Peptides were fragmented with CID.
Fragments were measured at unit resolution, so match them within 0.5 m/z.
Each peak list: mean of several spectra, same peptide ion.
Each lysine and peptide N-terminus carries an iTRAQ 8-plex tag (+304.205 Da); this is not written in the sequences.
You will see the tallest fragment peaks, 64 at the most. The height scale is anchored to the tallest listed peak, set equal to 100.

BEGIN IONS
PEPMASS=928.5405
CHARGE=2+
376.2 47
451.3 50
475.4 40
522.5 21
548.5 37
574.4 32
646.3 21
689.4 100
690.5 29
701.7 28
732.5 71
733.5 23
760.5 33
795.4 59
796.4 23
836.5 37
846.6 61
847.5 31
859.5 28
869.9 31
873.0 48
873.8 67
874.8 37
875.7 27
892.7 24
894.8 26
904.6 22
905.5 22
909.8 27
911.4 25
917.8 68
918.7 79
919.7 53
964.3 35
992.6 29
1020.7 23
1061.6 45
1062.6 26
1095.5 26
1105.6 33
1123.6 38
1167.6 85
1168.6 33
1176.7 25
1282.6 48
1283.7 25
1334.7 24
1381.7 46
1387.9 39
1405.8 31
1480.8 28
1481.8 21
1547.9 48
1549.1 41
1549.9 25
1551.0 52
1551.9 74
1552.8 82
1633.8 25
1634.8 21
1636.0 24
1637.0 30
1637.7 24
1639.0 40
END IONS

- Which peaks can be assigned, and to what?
  376.2 b1+
451.3 y1+
475.4 b2+
522.5 y2+
574.4 b3+
689.4 b4+
690.5 b4+ isotope
836.5 b5+
846.6 y5+
847.5 y5+ isotope
992.6 b7-H2O+
1020.7 y7+
1167.6 y8+
1168.6 y8+ isotope
1282.6 y9+
1283.7 y9+ isotope
1334.7 b10+
1381.7 y10+
1405.8 b11+
1480.8 y11+
1481.8 y11+ isotope

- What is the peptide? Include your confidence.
  AVVDFSSPNIAK
Confidence: 99%
Lower-ranked matches: none found

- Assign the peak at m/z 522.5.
  It is y2+ at m/z 522.5: the last 2 residues (AK), charge 1+.

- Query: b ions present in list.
  b1, b2, b3, b4, b5, b10 and b11.

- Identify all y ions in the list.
  y1, y2, y5, y7, y8, y9, y10 and y11.